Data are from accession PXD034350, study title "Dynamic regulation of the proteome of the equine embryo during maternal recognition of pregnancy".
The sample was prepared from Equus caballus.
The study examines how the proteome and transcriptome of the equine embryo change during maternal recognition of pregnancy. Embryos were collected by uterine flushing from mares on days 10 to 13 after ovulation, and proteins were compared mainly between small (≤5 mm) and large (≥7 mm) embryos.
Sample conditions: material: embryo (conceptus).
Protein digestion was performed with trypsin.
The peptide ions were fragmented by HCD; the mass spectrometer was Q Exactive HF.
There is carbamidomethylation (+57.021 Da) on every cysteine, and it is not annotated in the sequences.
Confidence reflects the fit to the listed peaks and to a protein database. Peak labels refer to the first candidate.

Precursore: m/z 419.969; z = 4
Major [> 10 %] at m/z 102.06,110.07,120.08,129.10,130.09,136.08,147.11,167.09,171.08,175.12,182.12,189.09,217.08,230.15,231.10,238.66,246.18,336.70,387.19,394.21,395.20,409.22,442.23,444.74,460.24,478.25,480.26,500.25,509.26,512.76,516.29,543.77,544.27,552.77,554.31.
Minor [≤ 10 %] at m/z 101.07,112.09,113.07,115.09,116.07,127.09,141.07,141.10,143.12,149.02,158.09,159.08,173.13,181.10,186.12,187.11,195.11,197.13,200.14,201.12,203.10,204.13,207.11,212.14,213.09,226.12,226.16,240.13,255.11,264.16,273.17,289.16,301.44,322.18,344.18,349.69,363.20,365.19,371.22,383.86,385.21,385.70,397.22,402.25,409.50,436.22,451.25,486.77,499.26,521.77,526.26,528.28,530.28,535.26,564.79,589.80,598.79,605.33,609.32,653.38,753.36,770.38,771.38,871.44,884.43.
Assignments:
ion	m/z
y1 +R	175.12
y2 +N	289.16
y3 +I	402.25
y4 +N	516.29
y5++ +R	336.70
y6++ +N(deam)	394.21
y7++ +T	444.74
y8++ +E	509.26
y9++ +S	552.77
y10++ +I	609.32
b2 +TK	230.15
b4 +TE	460.24
b7++ +ISE	395.20
y1-NH3	158.09
y4-NH3	499.26
y6-NH3	770.38
y6-NH3++	385.70
y7-NH3	871.44
y7-NH3++	436.22
y8-H2O++	500.25
y9-H2O++	543.77
b2-H2O	212.14
b4-H2O	442.23
internal IS-CO	173.13
internal SE-CO	189.09
internal IS	201.12
internal TE-CO	203.10
internal TE-H2O	213.09
internal SE	217.08
internal TE	231.10
internal TEI	344.18
immonium E	102.06
immonium R-NH3	112.09
Interpretation: TKTEISETN(deam)RNINR
Conf.: highly likely
Modified residues: deamidation on N9
Formula: C67H117N23O27
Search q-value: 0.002
Protein's organism: Equus caballus